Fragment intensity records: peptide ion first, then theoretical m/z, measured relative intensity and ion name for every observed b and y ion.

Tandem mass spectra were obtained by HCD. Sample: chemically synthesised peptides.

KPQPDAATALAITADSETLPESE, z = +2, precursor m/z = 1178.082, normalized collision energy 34
148.060 → 5 "y1" / 226.155 → 5 "b2" / 235.092 → 12 "y2" / 354.214 → 8 "b3" / 364.135 → 5 "y3" / 461.188 → 100 "y4"
532.790 → 24 "b11++" / 566.293 → 5 "b5" / 574.272 → 10 "y5" / 589.332 → 5 "b12++" / 637.330 → 3 "b6" / 639.856 → 8 "b13++"
708.367 → 7 "b7" / 776.404 → 3 "b16++" / 809.415 → 5 "b8" / 880.452 → 14 "b9" / 993.536 → 17 "b10" / 1064.573 → 31 "b11"
1177.658 → 30 "b12" / 1278.705 → 5 "b13" / 1349.742 → 3 "b14" / 1464.769 → 2 "b15"

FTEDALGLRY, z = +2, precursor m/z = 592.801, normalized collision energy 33
182.081 → 2 "y1" / 249.123 → 31 "b2" / 338.182 → 11 "y2" / 378.166 → 1 "b3" / 451.266 → 7 "y3" / 493.193 → 6 "b4"
502.264 → 3 "b9++" / 508.288 → 78 "y4" / 564.230 → 3 "b5" / 621.372 → 50 "y5" / 692.409 → 63 "y6" / 807.436 → 70 "y7"
936.479 → 100 "y8" / 1003.521 → 1 "b9" / 1037.526 → 35 "y9"

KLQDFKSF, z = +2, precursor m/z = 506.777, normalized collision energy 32
166.086 → 77 "y1" / 242.186 → 17 "b2" / 253.118 → 100 "y2" / 370.245 → 26 "b3" / 381.213 → 34 "y3" / 424.237 → 37 "b7++"
485.272 → 49 "b4" / 528.282 → 31 "y4" / 632.340 → 57 "b5" / 643.309 → 20 "y5" / 760.435 → 63 "b6" / 771.367 → 26 "y6"
847.467 → 6 "b7" / 884.451 → 34 "y7"

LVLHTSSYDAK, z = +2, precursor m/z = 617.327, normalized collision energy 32
147.113 → 58 "y1" / 213.160 → 100 "b2" / 218.150 → 98 "y2" / 326.244 → 6 "b3" / 333.177 → 16 "y3" / 454.709 → 77 "y8++"
463.303 → 16 "b4" / 496.240 → 7 "y4" / 508.756 → 5 "b9++" / 511.251 → 54 "y9++" / 560.785 → 15 "y10++" / 564.350 → 12 "b5"
583.272 → 11 "y5" / 670.304 → 38 "y6" / 738.414 → 5 "b7" / 771.352 → 95 "y7" / 908.411 → 66 "y8" / 1016.505 → 36 "b9"
1021.495 → 64 "y9" / 1087.542 → 10 "b10"